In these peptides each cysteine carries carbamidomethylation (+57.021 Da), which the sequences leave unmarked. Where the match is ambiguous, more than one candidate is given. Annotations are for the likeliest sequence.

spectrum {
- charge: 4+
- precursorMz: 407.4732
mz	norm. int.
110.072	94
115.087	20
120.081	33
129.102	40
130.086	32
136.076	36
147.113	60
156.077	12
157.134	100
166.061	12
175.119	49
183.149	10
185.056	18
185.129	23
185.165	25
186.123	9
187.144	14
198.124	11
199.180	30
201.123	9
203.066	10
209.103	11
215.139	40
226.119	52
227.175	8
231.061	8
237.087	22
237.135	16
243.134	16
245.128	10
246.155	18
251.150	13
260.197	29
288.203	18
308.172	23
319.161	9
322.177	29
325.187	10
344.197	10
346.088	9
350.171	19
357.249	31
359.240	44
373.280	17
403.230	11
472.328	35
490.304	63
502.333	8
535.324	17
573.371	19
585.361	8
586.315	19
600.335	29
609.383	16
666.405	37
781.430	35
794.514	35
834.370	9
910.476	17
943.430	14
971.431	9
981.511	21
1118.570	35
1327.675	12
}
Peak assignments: 175.119 [y1+ +R], 246.155 [y2+ +A], 359.240 [y3+ +I], 472.328 [y4+ +I], 609.383 [y5+ +H], 666.405 [y6+ +G], 781.430 [y7+ +N[Deamidated]], 910.476 [y8+ +E], 981.511 [y9+ +A], 1118.570 [y10+ +H], 185.129 [b2+ +AL], 1327.675 [y12-H2O+], 157.134 [a2+], 308.172 [int VHA], 325.187 [int PQV], 110.072 [imm H]
Proposed sequence: ALPQVHAEN[Deamidated]GHIIAR (prob. 0.99)
Modified residues: deamidation on N9 | Elemental formula: C71H115N23O21 | Mass error: -0.1 ppm | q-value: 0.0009 | Precursor neutral mass: 1625.864 Da

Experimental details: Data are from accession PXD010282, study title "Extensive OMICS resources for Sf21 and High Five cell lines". Species in the dataset: Spodoptera frugiperda and Trichoplusia ni. Proteins were cut into peptides with trypsin. Fragment m/z values are singly charged equivalents where a charge could be assigned, and as recorded otherwise.